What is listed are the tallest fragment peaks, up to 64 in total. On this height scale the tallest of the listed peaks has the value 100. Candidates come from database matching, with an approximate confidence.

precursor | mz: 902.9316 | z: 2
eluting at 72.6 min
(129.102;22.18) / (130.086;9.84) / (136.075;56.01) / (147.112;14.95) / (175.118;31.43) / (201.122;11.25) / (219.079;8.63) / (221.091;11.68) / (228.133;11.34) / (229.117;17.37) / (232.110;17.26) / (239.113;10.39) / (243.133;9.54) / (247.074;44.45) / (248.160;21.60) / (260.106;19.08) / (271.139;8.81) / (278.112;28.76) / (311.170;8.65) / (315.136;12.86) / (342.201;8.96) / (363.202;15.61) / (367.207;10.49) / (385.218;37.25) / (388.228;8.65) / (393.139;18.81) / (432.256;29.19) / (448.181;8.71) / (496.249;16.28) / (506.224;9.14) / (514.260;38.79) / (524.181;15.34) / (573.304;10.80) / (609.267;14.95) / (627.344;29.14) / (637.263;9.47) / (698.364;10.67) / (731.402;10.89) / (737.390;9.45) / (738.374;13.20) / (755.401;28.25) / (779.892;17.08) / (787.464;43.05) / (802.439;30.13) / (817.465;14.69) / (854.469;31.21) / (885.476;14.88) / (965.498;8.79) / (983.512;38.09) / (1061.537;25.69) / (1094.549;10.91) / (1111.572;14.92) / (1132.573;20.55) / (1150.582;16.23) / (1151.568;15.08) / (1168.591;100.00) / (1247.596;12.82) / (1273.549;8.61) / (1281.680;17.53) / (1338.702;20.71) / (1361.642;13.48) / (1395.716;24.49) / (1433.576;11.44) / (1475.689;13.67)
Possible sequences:
#1 MDYGGLGQEVQIEHTK [confident, 99%]
Formula: C77H121N21O27S; Calculated monoisotopic mass: 1803.8461 Da; Intensity explained: 67%; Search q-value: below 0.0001; Protein match: Carboxymethylenebutenolidase homolog (CMBL, A0A671XEN8); Taxon: Sparus aurata
Fragment annotation: {"129.102": "y1-H2O", "130.086": "y1-NH3", "136.075": "imm. Y", "147.112": "y1", "201.122": "int EV-CO", "219.079": "a2", "221.091": "int YG", "228.133": "int VQ", "229.117": "int EV", "239.113": "int HT", "243.133": "int IE", "247.074": "b2", "248.160": "y2", "278.112": "int YGG", "367.207": "y3-H2O", "385.218": "y3", "393.139": "int DYGG", "496.249": "y4-H2O", "514.260": "y4", "524.181": "b5", "609.267": "a6", "627.344": "y5", "637.263": "b6", "698.364": "y13 2+", "737.390": "y6-H2O", "738.374": "y6-NH3", "755.401": "y6", "779.892": "y14 2+", "854.469": "y7", "965.498": "y8-H2O", "983.512": "y8", "1094.549": "y9-NH3", "1111.572": "y9", "1150.582": "y10-H2O", "1151.568": "y10-NH3", "1168.591": "y10", "1281.680": "y11", "1338.702": "y12", "1395.716": "y13"}

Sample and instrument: Sample species: Sparus aurata. Sample conditions: material: skin mucus; treatment: hypoxia. Protease used: trypsin. The data come from Q Exactive.